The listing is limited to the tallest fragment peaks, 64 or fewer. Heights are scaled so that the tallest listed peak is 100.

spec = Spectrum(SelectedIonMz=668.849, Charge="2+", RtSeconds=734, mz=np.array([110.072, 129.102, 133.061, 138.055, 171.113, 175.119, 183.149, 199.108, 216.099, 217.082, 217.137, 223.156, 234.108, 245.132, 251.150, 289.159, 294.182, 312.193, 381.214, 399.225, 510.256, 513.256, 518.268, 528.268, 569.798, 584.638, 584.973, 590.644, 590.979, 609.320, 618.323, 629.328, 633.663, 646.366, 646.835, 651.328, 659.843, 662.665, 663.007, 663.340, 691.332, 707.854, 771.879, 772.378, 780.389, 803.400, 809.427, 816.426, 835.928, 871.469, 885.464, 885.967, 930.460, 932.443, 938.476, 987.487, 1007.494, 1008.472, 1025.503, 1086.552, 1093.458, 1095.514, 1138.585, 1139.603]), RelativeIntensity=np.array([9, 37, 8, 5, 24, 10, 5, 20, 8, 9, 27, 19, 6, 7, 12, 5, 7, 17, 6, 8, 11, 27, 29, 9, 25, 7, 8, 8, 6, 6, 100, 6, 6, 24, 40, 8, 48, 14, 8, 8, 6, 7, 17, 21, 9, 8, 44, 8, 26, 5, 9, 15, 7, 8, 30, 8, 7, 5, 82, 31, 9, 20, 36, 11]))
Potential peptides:
#1 TPLSEYKTQNR - confident
Mods: none; Bonds covered: 9 of 10; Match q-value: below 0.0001; Source protein: DNA gyrase subunit A (gyrA, F0RHG5); Residues: 515-525; Species: Cellulophaga lytica
Peak labels: y1 175.119 | y2 289.159 | y4 518.268 | y5 646.366 | y6 809.427 | y7 938.476 | y8 1025.503 | y8²⁺ 513.256 | y9 1138.585 | y9²⁺ 569.798 | y10²⁺ 618.323 | b2 199.108 | b3 312.193 | b4 399.225 | b5 528.268 | b6 691.332 | y8-H2O 1007.494 | y8-NH3 1008.472 | y10-H2O²⁺ 609.320 | b3-H2O 294.182 | b4-H2O 381.214 | b5-H2O 510.256 | a2 171.113 | a6 663.340 | p-H2O²⁺ 659.843 | int. SE 217.082

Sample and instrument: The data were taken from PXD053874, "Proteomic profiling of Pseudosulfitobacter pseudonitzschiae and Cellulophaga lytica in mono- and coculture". The study covers Cellulophaga lytica and Pseudosulfitobacter pseudonitzschiae. Recorded for this sample: material: cells from agar colonies; medium: RMAR agar (1.2% agar). The digesting enzyme was trypsin. Recorded with HCD fragmentation (instrument: Orbitrap Exploris 480).